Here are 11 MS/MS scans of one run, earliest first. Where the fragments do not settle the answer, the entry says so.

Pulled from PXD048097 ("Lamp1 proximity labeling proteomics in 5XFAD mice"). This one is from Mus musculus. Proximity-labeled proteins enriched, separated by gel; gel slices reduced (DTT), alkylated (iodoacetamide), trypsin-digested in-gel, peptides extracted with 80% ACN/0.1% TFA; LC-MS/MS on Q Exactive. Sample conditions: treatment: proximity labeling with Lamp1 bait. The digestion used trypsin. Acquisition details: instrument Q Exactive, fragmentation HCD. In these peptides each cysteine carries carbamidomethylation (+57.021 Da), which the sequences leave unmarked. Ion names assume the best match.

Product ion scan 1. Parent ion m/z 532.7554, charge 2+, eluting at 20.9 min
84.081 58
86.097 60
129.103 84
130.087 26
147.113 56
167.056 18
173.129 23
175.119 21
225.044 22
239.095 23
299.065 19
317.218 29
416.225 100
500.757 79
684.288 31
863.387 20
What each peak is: -
Peptide: no confident match

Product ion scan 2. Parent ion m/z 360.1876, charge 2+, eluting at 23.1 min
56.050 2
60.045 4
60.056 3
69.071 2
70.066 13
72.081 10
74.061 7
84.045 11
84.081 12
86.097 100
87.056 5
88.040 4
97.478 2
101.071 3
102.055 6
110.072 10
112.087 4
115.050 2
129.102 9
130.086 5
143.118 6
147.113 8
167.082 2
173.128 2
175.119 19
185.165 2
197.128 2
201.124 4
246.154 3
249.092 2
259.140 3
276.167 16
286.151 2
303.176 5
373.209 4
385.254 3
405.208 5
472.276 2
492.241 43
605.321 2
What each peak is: y1 +R (175.12) | y2 +T (276.17) | y3 +E (405.21) | y4 +S (492.24) | y5 +I (605.32) | b2 +GG (115.05) | y2-NH3 (259.14) | a2 (87.06) | int(IS-CO) (173.13) | int(IS) (201.12) | imm S (60.05) | imm T (74.06) | imm E-H2O (84.05) | imm L/I (86.10) | imm E (102.06) | imm R-NH3 (112.09)
Peptide: GGISETR [0.85]

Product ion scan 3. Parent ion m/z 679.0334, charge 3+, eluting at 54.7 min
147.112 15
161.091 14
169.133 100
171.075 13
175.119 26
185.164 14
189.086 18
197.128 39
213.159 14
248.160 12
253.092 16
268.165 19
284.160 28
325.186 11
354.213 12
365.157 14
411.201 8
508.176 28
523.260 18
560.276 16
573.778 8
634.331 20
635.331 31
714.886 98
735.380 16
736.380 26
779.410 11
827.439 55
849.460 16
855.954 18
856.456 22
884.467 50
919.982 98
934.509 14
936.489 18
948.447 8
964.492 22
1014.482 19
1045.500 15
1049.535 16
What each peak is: -
Peptide: no peptide assigned

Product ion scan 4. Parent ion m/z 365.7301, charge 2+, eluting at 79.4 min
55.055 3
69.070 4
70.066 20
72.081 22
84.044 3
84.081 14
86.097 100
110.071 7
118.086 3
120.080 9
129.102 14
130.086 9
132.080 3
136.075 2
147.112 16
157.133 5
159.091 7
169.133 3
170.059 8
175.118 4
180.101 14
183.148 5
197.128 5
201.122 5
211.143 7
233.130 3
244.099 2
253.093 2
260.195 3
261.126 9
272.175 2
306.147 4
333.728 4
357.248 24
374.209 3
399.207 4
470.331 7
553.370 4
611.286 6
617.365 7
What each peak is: -
Peptide: unassigned

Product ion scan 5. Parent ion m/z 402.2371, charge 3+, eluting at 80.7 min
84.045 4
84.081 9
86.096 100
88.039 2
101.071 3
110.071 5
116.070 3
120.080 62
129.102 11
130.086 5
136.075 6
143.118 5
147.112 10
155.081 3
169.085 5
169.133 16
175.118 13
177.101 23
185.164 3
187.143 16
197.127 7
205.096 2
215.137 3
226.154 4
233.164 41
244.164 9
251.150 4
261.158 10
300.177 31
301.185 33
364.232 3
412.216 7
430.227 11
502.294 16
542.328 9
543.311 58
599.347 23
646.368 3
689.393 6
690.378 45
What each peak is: y1 +K (147.11) | y2 +P (244.16) | y3 +G (301.19) | y4 +E (430.23) | b3 +ILH (364.23) | y1-H2O (129.10) | y1-NH3 (130.09) | y2-H2O (226.15) | y4-H2O (412.22) | imm E-H2O (84.05) | imm K-NH3 (84.08) | imm L/I (86.10) | imm Q (101.07) | imm H (110.07)
Peptide: ILHLLGQEGPK [0.70]

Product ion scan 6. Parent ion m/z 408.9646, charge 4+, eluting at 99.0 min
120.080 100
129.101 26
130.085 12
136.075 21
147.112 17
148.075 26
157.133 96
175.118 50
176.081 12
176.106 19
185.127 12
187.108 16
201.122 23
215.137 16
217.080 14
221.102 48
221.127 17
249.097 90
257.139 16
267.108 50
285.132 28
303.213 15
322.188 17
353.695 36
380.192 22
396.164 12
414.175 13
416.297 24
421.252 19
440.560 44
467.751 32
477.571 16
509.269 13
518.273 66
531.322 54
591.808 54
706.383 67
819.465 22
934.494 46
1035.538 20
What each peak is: y1 +R (175.12) | b8 (934.49) | b8++ (467.75) | b9 +T (1035.54) | b9++ (518.27) | b10++ +F (591.81) | b9-H2O++ (509.27) | imm F (120.08) | imm Y (136.08)
Peptide: YSRSEVVLTFFER [0.80]

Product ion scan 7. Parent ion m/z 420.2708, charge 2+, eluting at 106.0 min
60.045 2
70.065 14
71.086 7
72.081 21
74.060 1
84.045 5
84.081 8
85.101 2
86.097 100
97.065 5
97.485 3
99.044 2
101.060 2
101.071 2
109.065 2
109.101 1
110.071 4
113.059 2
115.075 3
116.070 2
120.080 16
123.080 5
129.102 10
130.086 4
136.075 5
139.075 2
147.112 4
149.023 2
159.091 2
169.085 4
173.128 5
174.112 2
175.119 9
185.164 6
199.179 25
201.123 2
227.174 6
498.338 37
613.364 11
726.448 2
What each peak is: -
Peptide: no peptide assigned

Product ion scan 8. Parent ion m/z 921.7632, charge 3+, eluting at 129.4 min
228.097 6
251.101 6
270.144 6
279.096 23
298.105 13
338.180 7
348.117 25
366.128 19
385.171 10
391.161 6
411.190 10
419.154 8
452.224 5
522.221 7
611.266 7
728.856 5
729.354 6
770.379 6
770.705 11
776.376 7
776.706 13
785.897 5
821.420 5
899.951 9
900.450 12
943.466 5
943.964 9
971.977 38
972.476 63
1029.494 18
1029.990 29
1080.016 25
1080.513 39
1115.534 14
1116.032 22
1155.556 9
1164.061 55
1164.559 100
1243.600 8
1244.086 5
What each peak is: -
Peptide: no confident match

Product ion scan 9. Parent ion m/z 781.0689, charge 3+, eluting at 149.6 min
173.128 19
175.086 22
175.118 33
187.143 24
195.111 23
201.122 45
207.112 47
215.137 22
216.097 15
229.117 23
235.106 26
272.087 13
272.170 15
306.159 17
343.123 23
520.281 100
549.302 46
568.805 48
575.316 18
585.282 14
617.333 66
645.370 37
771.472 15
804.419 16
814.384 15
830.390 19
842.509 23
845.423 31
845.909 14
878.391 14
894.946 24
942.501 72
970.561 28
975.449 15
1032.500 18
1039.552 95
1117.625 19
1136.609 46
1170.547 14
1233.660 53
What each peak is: -
Peptide: no reliable match

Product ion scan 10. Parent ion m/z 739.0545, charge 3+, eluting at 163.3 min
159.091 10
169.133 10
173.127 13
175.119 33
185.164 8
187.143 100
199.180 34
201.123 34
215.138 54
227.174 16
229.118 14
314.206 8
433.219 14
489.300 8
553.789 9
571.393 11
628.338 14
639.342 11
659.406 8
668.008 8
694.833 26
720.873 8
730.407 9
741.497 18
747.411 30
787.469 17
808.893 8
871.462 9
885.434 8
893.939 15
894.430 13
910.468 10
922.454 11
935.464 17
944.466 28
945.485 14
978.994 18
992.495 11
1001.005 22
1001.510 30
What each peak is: -
Peptide: no confident match

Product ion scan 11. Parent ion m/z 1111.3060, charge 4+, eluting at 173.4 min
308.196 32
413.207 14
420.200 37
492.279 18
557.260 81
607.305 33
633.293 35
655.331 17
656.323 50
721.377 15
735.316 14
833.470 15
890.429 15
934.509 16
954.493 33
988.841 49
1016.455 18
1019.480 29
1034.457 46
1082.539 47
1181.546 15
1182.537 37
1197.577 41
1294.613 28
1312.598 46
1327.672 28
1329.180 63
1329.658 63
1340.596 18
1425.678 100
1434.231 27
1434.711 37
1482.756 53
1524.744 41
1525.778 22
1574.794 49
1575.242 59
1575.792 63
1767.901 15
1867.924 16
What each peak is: y3 +MNR (420.20) | y4 +H (557.26) | y5 +V (656.32) | y8 +GQL (954.49) | y9 +Q (1082.54) | y10 +D (1197.58) | y11 +D (1312.60) | y12 +L (1425.68) | y13 +V (1524.74) | y16 +TEL (1867.92) | y25++ (1434.23) | y26++ +P (1482.76) | y26+++ (988.84) | y28++ +PS (1574.79) | b9 (1034.46) | b11 +FL (1294.61) | b9-H2O (1016.46) | int(PPL) (308.20) | int(PSPPL) (492.28) | int(PPLPSD) (607.31)
Peptide: LWESMSTQAFLPSPPLPSDILTYTELVLDDQGQLVHMNR [0.90]